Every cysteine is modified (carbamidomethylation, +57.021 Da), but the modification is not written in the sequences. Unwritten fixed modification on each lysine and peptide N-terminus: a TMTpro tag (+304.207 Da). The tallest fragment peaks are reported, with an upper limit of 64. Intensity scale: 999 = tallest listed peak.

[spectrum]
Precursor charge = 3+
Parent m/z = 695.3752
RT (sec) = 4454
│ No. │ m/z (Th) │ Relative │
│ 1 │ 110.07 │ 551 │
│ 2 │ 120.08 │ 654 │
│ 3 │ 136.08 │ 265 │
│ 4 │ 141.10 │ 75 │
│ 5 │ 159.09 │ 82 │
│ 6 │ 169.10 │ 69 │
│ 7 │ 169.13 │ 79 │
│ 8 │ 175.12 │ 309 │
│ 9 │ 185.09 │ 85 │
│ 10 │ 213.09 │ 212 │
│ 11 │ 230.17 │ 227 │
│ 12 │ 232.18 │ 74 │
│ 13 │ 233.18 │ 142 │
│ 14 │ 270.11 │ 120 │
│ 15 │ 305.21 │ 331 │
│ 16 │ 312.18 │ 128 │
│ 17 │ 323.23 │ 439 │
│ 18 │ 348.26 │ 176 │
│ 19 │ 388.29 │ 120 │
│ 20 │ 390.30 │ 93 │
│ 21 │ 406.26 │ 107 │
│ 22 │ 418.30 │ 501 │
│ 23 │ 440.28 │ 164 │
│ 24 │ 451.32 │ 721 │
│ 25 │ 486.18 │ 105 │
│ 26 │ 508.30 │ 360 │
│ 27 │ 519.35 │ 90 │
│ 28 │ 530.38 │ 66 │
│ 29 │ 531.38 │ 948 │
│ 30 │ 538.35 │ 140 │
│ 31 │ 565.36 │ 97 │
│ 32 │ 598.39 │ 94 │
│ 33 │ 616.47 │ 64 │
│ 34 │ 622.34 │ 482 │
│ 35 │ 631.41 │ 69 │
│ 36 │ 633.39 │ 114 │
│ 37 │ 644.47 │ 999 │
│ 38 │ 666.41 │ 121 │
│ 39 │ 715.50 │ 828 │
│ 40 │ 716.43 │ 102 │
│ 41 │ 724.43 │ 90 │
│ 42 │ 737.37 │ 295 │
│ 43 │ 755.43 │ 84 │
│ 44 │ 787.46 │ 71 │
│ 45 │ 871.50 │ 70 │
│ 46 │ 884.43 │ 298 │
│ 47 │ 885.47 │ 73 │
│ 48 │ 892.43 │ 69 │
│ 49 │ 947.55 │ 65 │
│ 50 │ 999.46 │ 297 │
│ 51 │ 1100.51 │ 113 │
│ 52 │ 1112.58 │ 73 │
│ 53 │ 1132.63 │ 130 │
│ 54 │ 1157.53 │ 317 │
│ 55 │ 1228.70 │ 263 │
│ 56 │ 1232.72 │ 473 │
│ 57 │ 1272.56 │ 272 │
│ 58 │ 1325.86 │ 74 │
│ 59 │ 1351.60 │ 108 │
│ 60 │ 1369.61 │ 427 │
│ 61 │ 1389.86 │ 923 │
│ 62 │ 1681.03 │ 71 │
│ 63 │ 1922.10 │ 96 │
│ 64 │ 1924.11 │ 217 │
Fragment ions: 175.12 (y1 +R), 312.18 (y2 +H), 508.30 (y4 +PV), 622.34 (y5 +N), 737.37 (y6 +D), 884.43 (y7 +F), 999.46 (y8 +D), 1100.51 (y9 +T), 1157.53 (y10 +G), 1272.56 (y11 +D), 1369.61 (y12 +P), 418.30 (b1 +L), 531.38 (b2 +L), 644.47 (b3 +L), 715.50 (b4 +A), 1351.60 (y12-H2O), 390.30 (a1), 616.47 (a3), 141.10 (AP-CO internal), 169.10 (AP internal), 185.09 (PD-CO internal), 213.09 (PD internal), 270.11 (PDG internal), 486.18 (PDGTD internal), 110.07 (immonium H), 120.08 (immonium F), 305.21 (whole tag)
Potential peptides: {"LLLAPDGTDFDNPVHR": "near certain, 99%"}
Theoretical neutral mass: 2083.1023 Da
Explained intensity: 59%
Protein: Myosin phosphatase Rho-interacting protein (Mprip, Q9ERE6)
Taxon: Rattus norvegicus
Termini: one end was not made by the enzyme
Order taken from the database: P13-V14

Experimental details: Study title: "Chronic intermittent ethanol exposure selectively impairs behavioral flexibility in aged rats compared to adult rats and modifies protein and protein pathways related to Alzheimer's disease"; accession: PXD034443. The sample analysed here came from Rattus norvegicus. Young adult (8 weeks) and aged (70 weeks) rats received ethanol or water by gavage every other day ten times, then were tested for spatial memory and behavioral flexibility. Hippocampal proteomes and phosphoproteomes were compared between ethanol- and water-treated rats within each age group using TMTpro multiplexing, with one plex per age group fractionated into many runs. Sample conditions: material: hippocampus; time: aged (70 weeks old at start); tmt mix: ethanol gavage and water gavage rats; fraction: 3. Cleavage enzyme: trypsin. MS/MS acquired on Q Exactive HF.